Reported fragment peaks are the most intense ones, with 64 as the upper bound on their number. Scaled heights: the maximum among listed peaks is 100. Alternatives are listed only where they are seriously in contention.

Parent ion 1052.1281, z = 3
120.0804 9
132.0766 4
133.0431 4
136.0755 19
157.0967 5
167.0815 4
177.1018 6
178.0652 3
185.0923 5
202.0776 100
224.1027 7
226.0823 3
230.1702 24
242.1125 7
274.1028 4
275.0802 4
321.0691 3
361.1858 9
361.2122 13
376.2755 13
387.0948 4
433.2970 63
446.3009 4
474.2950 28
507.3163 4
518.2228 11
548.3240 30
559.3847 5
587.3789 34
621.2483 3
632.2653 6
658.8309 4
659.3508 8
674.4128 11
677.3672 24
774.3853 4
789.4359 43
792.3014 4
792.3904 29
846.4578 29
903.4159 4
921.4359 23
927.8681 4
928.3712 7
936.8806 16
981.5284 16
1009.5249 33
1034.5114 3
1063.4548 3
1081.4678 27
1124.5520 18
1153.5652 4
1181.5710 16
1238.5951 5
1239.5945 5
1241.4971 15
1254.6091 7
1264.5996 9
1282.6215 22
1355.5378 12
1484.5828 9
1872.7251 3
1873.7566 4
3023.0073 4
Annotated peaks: [(376.28, "y1 +K(tmt)"), (433.30, "y2 +G"), (548.32, "y3 +D"), (677.37, "y4 +E"), (792.39, "y5 +D"), (921.44, "y6 +E"), (1081.47, "y7 +C(cam)"), (1241.50, "y8 +C(cam)"), (621.25, "y8^2+"), (1355.54, "y9 +N"), (1484.58, "y10 +E"), (936.88, "y14^2+"), (361.21, "b1 +(tmt)-M"), (474.30, "b2 +I"), (587.38, "b3 +I"), (674.41, "b4 +S"), (789.44, "b5 +D"), (846.46, "b6 +G"), (1009.52, "b7 +Y"), (1124.55, "b8 +N(deam)"), (1181.57, "b9 +G"), (1282.62, "b10 +T"), (659.35, "y4-H2O"), (774.39, "y5-H2O"), (1063.45, "y7-H2O"), (927.87, "y14-H2O^2+"), (928.37, "y14-NH3^2+"), (1264.60, "b10-H2O"), (446.30, "a2"), (559.38, "a3"), (981.53, "a7"), (157.10, "int(PS-CO)"), (167.08, "int(PS-H2O)"), (185.09, "int(PS)"), (224.10, "int(PSG-H2O)"), (242.11, "int(PSG)"), (274.10, "int(N(deam)GT)"), (275.08, "int(NC(cam))"), (321.07, "int(C(cam)C(cam))"), (518.22, "int(PSGFE)"), (632.27, "int(PSGFEN)"), (120.08, "imm. F"), (133.04, "imm. C(cam)"), (136.08, "imm. Y"), (230.17, "intact tag")]
Peptide call: (tmt)-MIISDGYN(deam)GTPSGFENC(cam)C(cam)EDEDGK(tmt)
Posterior probability: 99%
Chemical formula: C125[13C]8H202N30[15N]2O50S3; Calculated monoisotopic mass: 3153.3619 Da; Error: +0.2 ppm; Bond coverage: 20 of 23; From protein: dCMP deaminase family protein (EU348_13075, A0A411DNW6); Position in protein: 35-58; Order not fixed by the main ion series: P11-F14

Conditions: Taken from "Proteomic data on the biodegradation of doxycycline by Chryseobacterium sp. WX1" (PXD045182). In terms of species, the sample is from Chryseobacterium sp. P567. Recorded for this sample: strain: WX1; material: cells; time: 24 h; medium: doxycycline degradation medium. Protein digestion was performed with trypsin. The spectra come from Orbitrap Exploris 480, and fragmentation was by HCD.